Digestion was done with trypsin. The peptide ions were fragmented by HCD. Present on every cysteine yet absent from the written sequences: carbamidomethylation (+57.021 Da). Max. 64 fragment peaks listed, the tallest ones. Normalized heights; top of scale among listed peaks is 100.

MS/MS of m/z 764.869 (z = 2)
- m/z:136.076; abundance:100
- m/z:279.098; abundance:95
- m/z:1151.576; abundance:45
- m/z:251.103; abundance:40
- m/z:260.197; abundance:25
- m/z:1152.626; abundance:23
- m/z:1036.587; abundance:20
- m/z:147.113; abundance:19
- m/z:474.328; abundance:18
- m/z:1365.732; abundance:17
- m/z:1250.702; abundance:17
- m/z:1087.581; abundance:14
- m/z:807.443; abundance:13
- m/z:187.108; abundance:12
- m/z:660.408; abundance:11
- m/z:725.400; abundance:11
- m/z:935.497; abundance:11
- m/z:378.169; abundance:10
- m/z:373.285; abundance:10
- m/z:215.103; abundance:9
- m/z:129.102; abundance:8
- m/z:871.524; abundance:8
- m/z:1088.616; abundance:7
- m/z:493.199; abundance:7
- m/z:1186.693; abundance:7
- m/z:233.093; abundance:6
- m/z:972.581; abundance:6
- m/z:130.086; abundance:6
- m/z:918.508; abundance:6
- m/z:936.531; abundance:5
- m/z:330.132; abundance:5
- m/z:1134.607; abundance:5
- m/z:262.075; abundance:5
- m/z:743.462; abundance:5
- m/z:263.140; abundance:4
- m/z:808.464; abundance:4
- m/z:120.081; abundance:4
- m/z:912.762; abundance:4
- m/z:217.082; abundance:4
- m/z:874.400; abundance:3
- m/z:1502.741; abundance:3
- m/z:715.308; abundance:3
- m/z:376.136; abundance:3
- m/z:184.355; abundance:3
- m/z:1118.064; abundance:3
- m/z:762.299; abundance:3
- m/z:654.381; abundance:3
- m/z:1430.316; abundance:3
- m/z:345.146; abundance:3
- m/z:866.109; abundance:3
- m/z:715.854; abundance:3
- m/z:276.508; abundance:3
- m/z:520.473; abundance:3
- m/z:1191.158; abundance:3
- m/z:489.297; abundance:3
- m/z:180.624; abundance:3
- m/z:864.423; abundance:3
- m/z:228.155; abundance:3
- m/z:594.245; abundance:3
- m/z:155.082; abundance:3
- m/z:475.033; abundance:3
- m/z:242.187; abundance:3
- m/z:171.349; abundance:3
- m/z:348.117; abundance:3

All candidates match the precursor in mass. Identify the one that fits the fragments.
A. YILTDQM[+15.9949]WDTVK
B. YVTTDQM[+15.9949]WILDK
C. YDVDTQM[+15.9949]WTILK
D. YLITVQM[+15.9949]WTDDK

Option C.

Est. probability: 0.99
Ion assignments: y1 +K (147.113); y2 +L (260.197); y3 +I (373.285); y4 +T (474.328); y5 +W (660.408); y6 +M[+15.9949] (807.443); y7 +Q (935.497); y9 +DT (1151.576); b2 +YD (279.098); b3 +V (378.169); b4 +D (493.199); b5 +T (594.245); y1-H2O (129.102); y1-NH3 (130.086); y2-H2O (242.187); y9-CH4SO (1087.581); a2 (251.103); internal-DV-CO (187.108); internal-DV (215.103); internal-DT (217.082); internal-DVD (330.132); immonium Y (136.076)